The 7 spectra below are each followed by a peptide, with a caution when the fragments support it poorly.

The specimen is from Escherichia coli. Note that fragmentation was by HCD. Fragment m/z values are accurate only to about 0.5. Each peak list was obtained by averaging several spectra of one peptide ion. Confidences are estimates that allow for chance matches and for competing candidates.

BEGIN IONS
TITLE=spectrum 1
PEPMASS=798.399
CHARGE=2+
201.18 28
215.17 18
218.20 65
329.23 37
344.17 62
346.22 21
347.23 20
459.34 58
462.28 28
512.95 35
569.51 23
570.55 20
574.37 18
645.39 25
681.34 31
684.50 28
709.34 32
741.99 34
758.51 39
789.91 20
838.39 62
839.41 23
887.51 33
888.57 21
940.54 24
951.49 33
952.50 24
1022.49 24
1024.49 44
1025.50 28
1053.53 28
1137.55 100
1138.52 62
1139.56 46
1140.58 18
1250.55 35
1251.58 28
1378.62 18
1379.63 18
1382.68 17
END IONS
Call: IDDIDHEIADLQAK 75%; IDN[Deamidated]IDHEIADLQAK 15%
Assignments under the best match:
mz,ion
201.18,a2+ or y2-NH3+
218.20,y2+
329.23,y3-NH3+
344.17,b3+
346.22,y3+
459.34,y4+
512.95,y9++
569.51,b10++
574.37,y5+
645.39,y6+
681.34,a6+
684.50,y12++
709.34,b6+
741.99,y13++
758.51,y7+
838.39,b7+
839.41,b7+ M+1
887.51,y8+
888.57,y8+ M+1
951.49,b8+
952.50,b8+ M+1
1022.49,b9+
1024.49,y9+
1025.50,y9+ M+1
1137.55,b10+
1138.52,b10+ M+1
1139.56,y10+
1140.58,y10+ M+1
1250.55,b11+
1251.58,b11+ M+1
1378.62,b12+
1379.63,b12+ M+1

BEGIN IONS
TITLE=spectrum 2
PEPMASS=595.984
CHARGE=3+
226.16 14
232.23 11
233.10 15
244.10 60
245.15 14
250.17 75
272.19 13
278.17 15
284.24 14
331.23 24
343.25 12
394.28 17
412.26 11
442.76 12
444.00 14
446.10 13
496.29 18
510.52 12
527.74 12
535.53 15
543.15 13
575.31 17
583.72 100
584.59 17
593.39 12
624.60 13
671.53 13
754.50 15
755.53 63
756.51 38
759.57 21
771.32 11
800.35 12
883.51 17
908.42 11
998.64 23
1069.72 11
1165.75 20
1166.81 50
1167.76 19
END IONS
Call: NYDQVPAN[Deamidated]KPIVDAIK 98%
From protein: Leu/Ile/Val-binding protein (livJ, P0AD96)
Assignments:
mz,ion
250.17,a2+
278.17,b2+
331.23,y3+
535.53,y10++
583.72,y11++
624.60,y12-H2O++
755.53,y7+
756.51,y7+ M+1
771.32,b7-NH3+
883.51,y8+
998.64,y9+
1069.72,y10+
1166.81,y11+
1167.76,y11+ M+1

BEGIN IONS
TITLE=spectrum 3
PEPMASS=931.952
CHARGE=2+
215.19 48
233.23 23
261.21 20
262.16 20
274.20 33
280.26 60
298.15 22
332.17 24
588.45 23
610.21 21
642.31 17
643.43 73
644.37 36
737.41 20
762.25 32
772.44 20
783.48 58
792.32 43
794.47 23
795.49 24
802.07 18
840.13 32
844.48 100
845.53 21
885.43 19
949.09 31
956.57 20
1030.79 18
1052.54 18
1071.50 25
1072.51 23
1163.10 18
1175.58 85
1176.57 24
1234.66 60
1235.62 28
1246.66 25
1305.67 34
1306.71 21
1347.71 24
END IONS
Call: PSLPYAYDALEPHFDK 99%
From protein: Superoxide dismutase [Mn] (sodA, P00448)
Assignments:
mz,ion
280.26,b3-H2O+
298.15,b3+
643.43,y5+
644.37,y5+ M+1
772.44,y6+
783.48,y13++
792.32,b7+
840.13,y14++
885.43,y7+
956.57,y8+
1071.50,y9+
1234.66,y10+
1235.62,y10+ M+1
1305.67,y11+
1306.71,y11+ M+1

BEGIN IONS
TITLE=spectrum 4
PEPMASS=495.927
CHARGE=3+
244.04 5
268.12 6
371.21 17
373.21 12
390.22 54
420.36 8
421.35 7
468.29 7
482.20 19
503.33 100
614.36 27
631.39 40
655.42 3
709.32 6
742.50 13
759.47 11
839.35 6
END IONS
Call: QELEINQQLSQR 99%
From protein: Mechanosensitive channel MscK (mscK, P77338)
Assignments:
mz,ion
371.21,b3+
373.21,y3-NH3+
390.22,y3+
482.20,b4-H2O+
503.33,y4+
614.36,y5-NH3+
631.39,y5+
709.32,b6-H2O+
742.50,y6-NH3+
759.47,y6+

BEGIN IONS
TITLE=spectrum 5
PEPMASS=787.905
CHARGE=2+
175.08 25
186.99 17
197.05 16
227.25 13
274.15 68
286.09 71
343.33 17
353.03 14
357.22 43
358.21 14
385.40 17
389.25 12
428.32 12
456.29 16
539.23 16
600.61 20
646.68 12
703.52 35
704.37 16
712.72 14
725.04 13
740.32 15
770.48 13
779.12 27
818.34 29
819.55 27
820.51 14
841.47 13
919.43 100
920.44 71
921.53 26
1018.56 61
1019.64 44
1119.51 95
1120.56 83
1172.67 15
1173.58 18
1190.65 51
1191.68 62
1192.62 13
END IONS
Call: LGDVATVTDSVQDVR 99%
From protein: Multidrug resistance protein MdtC (mdtC, P76399)
Assignments:
mz,ion
175.08,y1+
274.15,y2+
286.09,b3+
357.22,a4+
389.25,y3+
428.32,a5+
456.29,b5+
539.23,b6-H2O+
779.12,precursor-H2O++
818.34,y7+
919.43,y8+
920.44,y8+ M+1
1018.56,y9+
1019.64,y9+ M+1
1119.51,y10+
1120.56,y10+ M+1
1172.67,y11-H2O+
1173.58,y11-NH3+
1190.65,y11+

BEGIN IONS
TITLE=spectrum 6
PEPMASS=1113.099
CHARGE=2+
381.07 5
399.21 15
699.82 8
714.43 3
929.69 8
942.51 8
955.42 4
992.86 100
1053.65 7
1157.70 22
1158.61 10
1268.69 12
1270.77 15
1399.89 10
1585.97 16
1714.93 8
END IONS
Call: IQPTAEGEELDLETLAAALLK 90%
From protein: ATP-dependent RNA helicase DeaD (deaD, P0A9P6)
Assignments:
mz,ion
929.69,y9+
955.42,b9+
992.86,y19++
1157.70,y11+
1158.61,y11+ M+1
1268.69,a12+
1270.77,y12+
1399.89,y13+
1585.97,y15+
1714.93,y16+

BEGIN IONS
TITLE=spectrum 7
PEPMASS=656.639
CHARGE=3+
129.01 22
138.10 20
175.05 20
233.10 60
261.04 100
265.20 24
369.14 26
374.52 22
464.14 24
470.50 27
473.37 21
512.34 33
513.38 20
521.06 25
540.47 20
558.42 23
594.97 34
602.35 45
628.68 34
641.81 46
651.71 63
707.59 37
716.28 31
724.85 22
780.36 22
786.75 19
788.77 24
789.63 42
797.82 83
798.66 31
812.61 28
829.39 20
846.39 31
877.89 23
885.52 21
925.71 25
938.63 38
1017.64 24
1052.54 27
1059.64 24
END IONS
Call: MEIYENEN[Deamidated]DQVEAVKR 90%; MEIYEN[Deamidated]ENDQVEAVKR 5%
The peaks do not settle the modification site.
From protein: Ancillary SecYEG translocon subunit (yfgM, P76576)
Assignments under the best match:
mz,ion
175.05,y1+
233.10,a2+
261.04,b2+
473.37,y4+
594.97,y10++
602.35,y5+
651.71,y11++
716.28,y12++
780.36,b6+
797.82,y13++
829.39,y7+
1059.64,y9+